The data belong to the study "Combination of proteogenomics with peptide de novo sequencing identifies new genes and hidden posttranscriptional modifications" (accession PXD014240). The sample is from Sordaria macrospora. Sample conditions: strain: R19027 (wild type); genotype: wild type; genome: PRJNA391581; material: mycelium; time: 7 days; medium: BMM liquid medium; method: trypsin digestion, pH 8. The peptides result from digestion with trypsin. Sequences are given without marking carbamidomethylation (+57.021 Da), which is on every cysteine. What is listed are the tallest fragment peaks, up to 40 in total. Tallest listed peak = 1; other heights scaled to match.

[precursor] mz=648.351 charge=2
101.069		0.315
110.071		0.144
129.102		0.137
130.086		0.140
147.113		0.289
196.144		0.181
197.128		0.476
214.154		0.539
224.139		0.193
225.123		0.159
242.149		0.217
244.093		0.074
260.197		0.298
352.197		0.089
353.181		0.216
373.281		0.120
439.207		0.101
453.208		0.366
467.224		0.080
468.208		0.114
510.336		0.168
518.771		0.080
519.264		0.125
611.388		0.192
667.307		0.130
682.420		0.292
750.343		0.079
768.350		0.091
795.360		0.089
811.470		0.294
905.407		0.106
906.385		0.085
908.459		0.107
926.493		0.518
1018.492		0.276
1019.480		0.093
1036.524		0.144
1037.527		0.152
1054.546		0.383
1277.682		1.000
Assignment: QLQDEATHILK, confident
Modifications: none
Monoisotopic mass: 1294.6881 Da
Cleavages seen: 9 of 10
Organism: Sordaria macrospora
Measured neutral mass: 1294.687 Da
Assigned peaks:
101.069		0.315 "n/a"
110.071		0.144 "imm H"
129.102		0.137 "y1-H2O"
130.086		0.140 "y1-NH3"
147.113		0.289 "y1"
196.144		0.181 "n/a"
197.128		0.476 "n/a"
214.154		0.539 "a2"
224.139		0.193 "b2-H2O"
225.123		0.159 "b2-NH3"
242.149		0.217 "b2"
244.093		0.074 "int(QD)"
260.197		0.298 "y2"
352.197		0.089 "b3-H2O"
353.181		0.216 "b3-NH3"
373.281		0.120 "y3"
439.207		0.101 "n/a"
453.208		0.366 "b8-H2O²⁺"
467.224		0.080 "b4-H2O"
468.208		0.114 "b4-NH3"
510.336		0.168 "y4"
518.771		0.080 "y9-H2O²⁺"
519.264		0.125 "y9-NH3²⁺"
611.388		0.192 "y5"
667.307		0.130 "b6-H2O"
682.420		0.292 "y6"
750.343		0.079 "n/a"
768.350		0.091 "b7-H2O"
795.360		0.089 "n/a"
811.470		0.294 "y7"
905.407		0.106 "b8-H2O"
906.385		0.085 "b8-NH3"
908.459		0.107 "n/a"
926.493		0.518 "y8"
1018.492		0.276 "b9-H2O"
1019.480		0.093 "b9-NH3"
1036.524		0.144 "n/a"
1037.527		0.152 "y9-NH3"
1054.546		0.383 "y9"
1277.682		1.000 "n/a"